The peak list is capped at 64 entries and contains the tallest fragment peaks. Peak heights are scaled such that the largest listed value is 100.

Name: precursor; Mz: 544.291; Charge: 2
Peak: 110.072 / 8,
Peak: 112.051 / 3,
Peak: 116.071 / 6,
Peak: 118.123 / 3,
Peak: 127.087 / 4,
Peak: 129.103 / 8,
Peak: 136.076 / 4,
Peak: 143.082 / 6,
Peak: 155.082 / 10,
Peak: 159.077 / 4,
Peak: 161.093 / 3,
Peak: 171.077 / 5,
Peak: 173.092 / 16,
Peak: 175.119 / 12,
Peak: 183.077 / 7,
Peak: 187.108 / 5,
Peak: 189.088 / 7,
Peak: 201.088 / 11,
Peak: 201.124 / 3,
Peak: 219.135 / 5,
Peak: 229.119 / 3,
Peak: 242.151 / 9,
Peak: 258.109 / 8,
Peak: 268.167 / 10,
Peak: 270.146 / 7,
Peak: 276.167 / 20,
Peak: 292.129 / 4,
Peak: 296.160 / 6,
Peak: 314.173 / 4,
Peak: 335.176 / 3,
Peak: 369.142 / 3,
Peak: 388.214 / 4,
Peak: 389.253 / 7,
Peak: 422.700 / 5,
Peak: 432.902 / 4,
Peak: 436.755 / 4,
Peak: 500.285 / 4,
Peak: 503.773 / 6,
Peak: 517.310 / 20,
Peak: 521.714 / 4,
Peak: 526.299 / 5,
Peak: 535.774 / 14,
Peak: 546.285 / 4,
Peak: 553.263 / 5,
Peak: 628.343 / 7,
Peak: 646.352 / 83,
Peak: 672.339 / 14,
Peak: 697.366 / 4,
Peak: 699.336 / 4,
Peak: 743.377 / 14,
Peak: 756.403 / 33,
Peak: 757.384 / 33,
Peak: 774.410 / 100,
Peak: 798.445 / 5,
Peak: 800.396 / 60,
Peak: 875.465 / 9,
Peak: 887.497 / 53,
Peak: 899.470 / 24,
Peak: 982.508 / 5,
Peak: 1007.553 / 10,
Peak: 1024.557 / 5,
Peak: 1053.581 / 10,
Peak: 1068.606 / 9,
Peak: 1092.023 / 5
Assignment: EAIQEQITR (prob. 0.99)
Calculated mass: 1086.5669 Da; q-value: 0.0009; Protein: CCR4-NOT transcription complex subunit 1 (CNOT1, A5YKK6); Protein positions: 2298-2306; Species: Homo sapiens
Ions assigned:
a2 173.092
y1 175.119
b2-18 183.077
b2 201.088
int(IQ) 242.151
int(QE) 258.109
y2 276.167
b3-18 296.160
b3 314.173
y3 389.253
y4-17 500.285
y4 517.310
precursor-17^2+ 535.774
b5-18 553.263
y5-18 628.343
y5 646.352
b6 699.336
y6-18 756.403
y6-17 757.384
y6 774.410
y7 887.497
Likely co-fragmented peptide: STVGAGAYAYK, 2+, precursor 544.28. Ions: b2 189.088, y6 672.339, y7 743.377, y8 800.396, y9 899.470

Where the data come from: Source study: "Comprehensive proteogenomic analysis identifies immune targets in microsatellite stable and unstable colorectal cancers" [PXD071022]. The origin of the sample is Homo sapiens. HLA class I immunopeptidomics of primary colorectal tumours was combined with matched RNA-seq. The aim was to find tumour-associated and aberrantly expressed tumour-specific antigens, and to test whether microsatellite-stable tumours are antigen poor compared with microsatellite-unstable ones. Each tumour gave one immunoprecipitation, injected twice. The sample: material: primary tumor tissue (colon); clinical group: colorectal adenocarcinoma; extract: HLA class I peptides (W6/32 immunoprecipitation). Digestion: none; peptides measured without protease treatment. For these measurements the instrument was Orbitrap Ascend.